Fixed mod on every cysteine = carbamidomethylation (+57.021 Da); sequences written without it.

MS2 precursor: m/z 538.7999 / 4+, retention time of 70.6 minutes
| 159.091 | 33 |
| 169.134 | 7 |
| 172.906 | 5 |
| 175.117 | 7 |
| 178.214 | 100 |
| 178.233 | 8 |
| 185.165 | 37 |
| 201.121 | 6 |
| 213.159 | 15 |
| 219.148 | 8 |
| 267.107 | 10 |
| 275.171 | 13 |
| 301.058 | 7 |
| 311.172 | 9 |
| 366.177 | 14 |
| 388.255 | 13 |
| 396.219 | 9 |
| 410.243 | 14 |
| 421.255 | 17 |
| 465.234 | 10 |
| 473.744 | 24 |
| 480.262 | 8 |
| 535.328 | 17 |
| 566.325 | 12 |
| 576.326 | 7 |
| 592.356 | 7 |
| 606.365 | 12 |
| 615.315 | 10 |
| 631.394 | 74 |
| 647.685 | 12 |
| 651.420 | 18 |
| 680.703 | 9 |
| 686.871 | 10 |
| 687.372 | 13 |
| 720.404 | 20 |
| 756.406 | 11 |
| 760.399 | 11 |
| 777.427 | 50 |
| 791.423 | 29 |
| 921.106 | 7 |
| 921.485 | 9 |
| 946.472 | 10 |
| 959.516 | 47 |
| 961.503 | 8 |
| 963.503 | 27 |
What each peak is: 175.117 = y1+ | 421.255 = y3+ | 631.394 = y5+ | 791.423 = y6+ | 396.219 = y6++ | 959.516 = y8+ | 480.262 = y8++ | 213.159 = b2+ | 961.503 = y15-H2O++ | 185.165 = a2+ | 366.177 = internal-VEH
Interpretation: IVVEHIIM(+15.99)K(+114.04)PACPLFVR (prob. 0.90)
Chemical formula: C98H162N26O24S2
Error: +0.4 ppm
Intensity explained: 33%
Bonds covered: 6 of 16
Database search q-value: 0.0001
Source protein: Transmembrane protein 33 (TMEM33, P57088)
Measured neutral mass: 2151.170 Da
Stretches of unproven order: I1-V2, V3-K9, P10-A11, P13-L14, F15-V16

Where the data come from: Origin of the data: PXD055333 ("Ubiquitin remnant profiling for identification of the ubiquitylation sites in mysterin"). The sample originates from Homo sapiens. Recorded for this sample: strain: HEK293T; material: cells; extract: K-ε-GG ubiquitin remnant peptide enrichment. The enzyme used for digestion was trypsin. Acquisition details: instrument Orbitrap Fusion Lumos, fragmentation HCD.